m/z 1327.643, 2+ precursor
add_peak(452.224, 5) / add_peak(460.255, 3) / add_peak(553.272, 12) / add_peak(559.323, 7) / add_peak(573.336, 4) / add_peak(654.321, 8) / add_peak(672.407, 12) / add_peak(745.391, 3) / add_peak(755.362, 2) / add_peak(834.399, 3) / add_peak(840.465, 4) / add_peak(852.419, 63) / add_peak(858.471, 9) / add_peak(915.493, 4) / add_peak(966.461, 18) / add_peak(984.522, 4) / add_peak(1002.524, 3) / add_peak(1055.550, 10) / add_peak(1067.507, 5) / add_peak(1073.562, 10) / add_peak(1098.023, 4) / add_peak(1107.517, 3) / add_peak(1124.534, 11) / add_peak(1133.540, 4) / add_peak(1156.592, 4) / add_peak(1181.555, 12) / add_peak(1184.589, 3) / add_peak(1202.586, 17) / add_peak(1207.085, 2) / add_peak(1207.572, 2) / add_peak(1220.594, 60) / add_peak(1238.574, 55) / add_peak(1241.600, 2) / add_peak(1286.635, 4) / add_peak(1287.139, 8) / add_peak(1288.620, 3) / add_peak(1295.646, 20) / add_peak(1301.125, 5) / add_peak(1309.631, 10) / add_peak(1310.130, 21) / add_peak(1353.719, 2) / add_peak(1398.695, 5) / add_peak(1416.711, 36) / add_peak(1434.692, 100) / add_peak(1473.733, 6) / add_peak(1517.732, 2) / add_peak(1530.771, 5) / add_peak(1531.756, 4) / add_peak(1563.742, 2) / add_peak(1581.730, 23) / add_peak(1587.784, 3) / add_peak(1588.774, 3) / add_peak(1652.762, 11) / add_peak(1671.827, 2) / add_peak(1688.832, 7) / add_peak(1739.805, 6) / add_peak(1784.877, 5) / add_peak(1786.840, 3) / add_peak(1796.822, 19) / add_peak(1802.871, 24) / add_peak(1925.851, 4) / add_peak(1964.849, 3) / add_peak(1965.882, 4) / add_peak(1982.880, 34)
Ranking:
* IGAFALVGEGSAM[Oxidation]PVGGGTNPTTTYNR | near certain
Formula: C114H180N32O39S
Calculated mass: 2653.2806 Da
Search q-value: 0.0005
Neutral mass: 2653.271 Da
Order not shown by the fragments: I1-A3, P14-V15, Y25-R27
Ion assignments: 452.224 (y3); 460.255 (b5); 553.272 (y4); 573.336 (b6); 654.321 (y5); 672.407 (b7); 755.362 (y6); 840.465 (b9-H2O); 852.419 (y7); 858.471 (b9); 915.493 (b10); 966.461 (y8); 984.522 (b11-H2O); 1002.524 (b11); 1055.550 (b12-H2O); 1067.507 (y9); 1073.562 (b12); 1098.023 (y22^2); 1124.534 (y10); 1133.540 (y23^2); 1156.592 (b13-CH4SO); 1181.555 (y11); 1202.586 (b13-H2O); 1207.085 (y24^2); 1220.594 (b13); 1238.574 (y12); 1295.646 (precursor-CH4SO^2); 1398.695 (b15-H2O); 1416.711 (b15); 1434.692 (y14); 1473.733 (b16); 1517.732 (y15-CH4SO); 1530.771 (b17); 1581.730 (y15); 1587.784 (b18); 1588.774 (y16-CH4SO); 1652.762 (y16); 1688.832 (b19); 1739.805 (y17); 1784.877 (b20-H2O); 1796.822 (y18); 1802.871 (b20); 1925.851 (y19); 1982.880 (y20)

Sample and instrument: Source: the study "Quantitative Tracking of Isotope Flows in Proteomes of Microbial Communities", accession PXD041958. Recorded for this sample: organism: acid mine drainage microbial community; material: biofilm; time: time point 0; setting: laboratory bioreactor, 40 °C, aerobic. Proteins were cut into peptides with trypsin. The mass spectrometer used was LTQ Orbitrap Velos, with CID as the fragmentation method.